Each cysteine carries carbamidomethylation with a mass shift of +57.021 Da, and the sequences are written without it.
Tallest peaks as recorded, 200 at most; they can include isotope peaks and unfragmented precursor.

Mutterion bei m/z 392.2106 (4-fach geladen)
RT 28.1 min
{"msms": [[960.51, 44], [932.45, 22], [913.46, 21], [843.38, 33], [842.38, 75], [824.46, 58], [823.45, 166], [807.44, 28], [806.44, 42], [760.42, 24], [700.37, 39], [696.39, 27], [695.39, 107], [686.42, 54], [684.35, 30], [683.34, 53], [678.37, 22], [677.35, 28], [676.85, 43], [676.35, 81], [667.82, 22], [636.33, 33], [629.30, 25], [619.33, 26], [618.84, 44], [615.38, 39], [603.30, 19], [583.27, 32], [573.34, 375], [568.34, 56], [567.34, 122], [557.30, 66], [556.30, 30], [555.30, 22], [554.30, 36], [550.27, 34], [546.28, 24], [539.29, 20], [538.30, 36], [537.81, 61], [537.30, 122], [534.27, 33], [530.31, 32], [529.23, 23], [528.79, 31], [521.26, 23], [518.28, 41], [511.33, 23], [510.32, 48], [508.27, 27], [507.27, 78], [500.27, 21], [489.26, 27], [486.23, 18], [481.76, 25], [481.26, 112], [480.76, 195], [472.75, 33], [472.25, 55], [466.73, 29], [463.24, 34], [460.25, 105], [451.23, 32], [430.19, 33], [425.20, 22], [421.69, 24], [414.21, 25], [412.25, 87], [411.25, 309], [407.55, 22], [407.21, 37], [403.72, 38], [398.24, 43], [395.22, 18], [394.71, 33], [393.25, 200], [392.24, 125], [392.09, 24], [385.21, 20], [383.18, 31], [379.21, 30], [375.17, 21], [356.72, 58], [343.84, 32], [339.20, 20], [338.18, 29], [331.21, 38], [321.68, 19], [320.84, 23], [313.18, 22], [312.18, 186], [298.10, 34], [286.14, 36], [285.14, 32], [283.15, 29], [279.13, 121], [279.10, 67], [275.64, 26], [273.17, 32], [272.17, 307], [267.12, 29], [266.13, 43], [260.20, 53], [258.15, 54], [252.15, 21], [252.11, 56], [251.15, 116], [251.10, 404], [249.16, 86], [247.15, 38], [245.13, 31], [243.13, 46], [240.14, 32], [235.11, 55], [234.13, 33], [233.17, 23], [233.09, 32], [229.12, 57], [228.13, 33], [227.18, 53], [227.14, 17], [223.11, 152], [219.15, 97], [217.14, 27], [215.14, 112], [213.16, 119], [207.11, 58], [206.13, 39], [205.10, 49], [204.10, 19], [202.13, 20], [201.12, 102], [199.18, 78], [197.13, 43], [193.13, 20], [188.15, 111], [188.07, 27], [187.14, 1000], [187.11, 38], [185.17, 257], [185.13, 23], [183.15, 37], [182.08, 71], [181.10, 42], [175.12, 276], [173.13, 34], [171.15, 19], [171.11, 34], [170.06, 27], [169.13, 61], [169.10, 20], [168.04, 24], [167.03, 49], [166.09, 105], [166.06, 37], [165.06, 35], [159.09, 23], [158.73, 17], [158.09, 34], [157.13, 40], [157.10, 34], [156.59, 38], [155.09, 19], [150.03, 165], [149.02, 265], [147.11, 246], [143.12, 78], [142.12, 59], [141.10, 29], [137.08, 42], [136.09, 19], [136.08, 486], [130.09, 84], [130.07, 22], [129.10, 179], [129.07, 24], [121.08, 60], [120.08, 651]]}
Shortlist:
#1 TIDYLHQQGVVHR - 0.99
Modifications: none | Calculated monoisotopic mass: 1564.8110 Da | Error: +1.4 ppm | Matched intensity: 35% | Backbone bonds with an ion: 11 of 12 | Neutral mass: 1564.813 Da
Annotated peaks: a2 at 187.14, imm(Y) at 136.08, y3 at 411.25, y1 at 175.12, y8^2 at 480.76, y2 at 312.18, y7 at 823.45, y9^2 at 537.30, y5 at 567.34, b2 at 215.14, y8^2 13C at 481.26, a2 13C at 188.15, y6 at 695.39, y3 13C at 412.25, y11^2 at 676.35, y9^2 13C at 537.81, y7 13C at 824.46, y5 13C at 568.34, y8-NH3^2 at 472.25, y4 at 510.32, y8 at 960.51, y10^2 at 618.84, b2-H2O at 197.13, y11^2 13C at 676.85, imm(Y) 13C at 137.08, y3^2 at 206.13, y7-NH3^2 at 403.72, y4-NH3^2 at 247.15, y2^2 at 156.59, y1-NH3 at 158.09, y8-NH3^2 13C at 472.75, y11^3 at 451.23, y9-NH3^2 at 528.79, internal LHQ at 379.21, y11^2 13C2 at 677.35, y6 13C at 696.39, y10^2 13C at 619.33, internal YLH at 414.21, y8^2 13C2 at 481.76, y8^3 at 320.84, y6-NH3 at 678.37, y2 13C at 313.18

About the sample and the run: Cysts and early stolons lysed, reduced/alkylated, proteolytically digested and cleaned up; label-free LC-MS/MS on an Orbitrap instrument; data processed in Proteome Discoverer. Conditions of this sample: organism: Turritopsis sp; material: cyst; treatment: mechanical injury. Proteins were digested with trypsin. The instrument was LTQ Orbitrap, and the fragmentation method was HCD.